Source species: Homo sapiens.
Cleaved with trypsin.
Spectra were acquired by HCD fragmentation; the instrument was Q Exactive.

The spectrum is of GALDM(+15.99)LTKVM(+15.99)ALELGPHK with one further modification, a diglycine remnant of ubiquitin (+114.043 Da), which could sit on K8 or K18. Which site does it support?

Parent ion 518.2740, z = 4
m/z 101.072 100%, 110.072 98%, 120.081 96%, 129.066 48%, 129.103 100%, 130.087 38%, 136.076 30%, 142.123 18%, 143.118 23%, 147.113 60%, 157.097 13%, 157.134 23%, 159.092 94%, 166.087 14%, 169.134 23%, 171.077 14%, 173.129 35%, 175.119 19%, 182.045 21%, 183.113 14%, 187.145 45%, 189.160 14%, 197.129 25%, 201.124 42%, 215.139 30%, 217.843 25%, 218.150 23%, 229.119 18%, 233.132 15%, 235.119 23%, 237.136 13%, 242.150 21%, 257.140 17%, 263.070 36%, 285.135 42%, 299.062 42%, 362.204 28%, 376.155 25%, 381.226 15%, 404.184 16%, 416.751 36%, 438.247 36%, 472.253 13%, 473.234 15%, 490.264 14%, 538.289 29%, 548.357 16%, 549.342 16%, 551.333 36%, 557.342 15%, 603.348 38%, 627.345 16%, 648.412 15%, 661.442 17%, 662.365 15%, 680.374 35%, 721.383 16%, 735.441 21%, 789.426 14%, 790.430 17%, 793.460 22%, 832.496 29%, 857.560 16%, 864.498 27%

K8 accounts for y1 at 147.113, y4 at 438.247 and y5 at 551.333, which K18 cannot do. The site turns out to be K8: GALDM(+15.99)LTK(+114.04)VM(+15.99)ALELGPHK.

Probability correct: 99%
What each peak is: a2 = 101.072, y1-H2O = 129.103, Imm-H = 110.072, y1 = 147.113, b2 = 129.066, y1-NH3 = 130.087, y4 = 438.247, y5 = 551.333, y6 = 680.374, y8 = 864.498, LDM(+15.99) internal = 376.155, y7 = 793.460, b3 = 242.150, y3 = 381.226, y6-H2O = 662.365
Apparently also in the isolation window: LTSTVM(+15.99)LWLQTNK, charge 3, m/z 517.61; its peaks: b2 = 215.139, y3 = 362.204, y4 = 490.264, y5 = 603.348, y6 = 789.426